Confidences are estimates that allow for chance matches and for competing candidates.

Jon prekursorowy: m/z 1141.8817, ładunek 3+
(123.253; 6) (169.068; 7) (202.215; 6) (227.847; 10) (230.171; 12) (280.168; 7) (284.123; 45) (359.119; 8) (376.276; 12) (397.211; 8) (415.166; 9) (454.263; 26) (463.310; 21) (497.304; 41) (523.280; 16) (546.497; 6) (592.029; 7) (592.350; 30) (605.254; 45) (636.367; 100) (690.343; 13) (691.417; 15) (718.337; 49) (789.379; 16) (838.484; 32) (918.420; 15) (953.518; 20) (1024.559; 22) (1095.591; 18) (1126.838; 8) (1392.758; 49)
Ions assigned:
1392.758	y11
718.337	b4
605.254	b3
284.123	int. PAD
838.484	y5
592.350	y3
454.263	b2
1024.559	y7
463.310	y2
953.518	y6
1095.591	y8
789.379	b5
918.420	b6
691.417	y4
690.343	a4
376.276	y1
230.171	cleaved tag
415.166	int. MPAD
359.119	int. END
397.211	int. PADL
Possible sequences:
#1 [TMT6plex]-SHC[Trioxidation]IAEVENDEMPADLPSLAADFVESK[TMT6plex], probability 90%
Modified residues: a TMT 6/10/11-plex tag on the N-terminus, trioxidation on C3 and a TMT 6/10/11-plex tag on K27
Molecular formula: C140[13C]8H233N33[15N]2O53S2
Calculated monoisotopic mass: 3422.6263 Da
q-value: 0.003
From protein: Albumin (ALB, P02768)
Protein positions: 311-337
Protein's organism: Homo sapiens
Order not fixed by the main ion series: S1-H2, V7-L16, P17-L19

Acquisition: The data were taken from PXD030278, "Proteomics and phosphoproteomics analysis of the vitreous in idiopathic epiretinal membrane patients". The analysed material came from Homo sapiens. Vitreous lysed with protease and phosphatase inhibitors, acetone-precipitated, trypsin-digested, TMT-labelled, high-pH RP fractionated into 9 fractions, IMAC phosphopeptide enrichment; nanoLC-MS/MS on Orbitrap Exploris 480 with FAIMS, DDA HCD. The sample: material: vitreous humor. Protease used: trypsin. MS/MS on Orbitrap Exploris 480, fragmentation by HCD.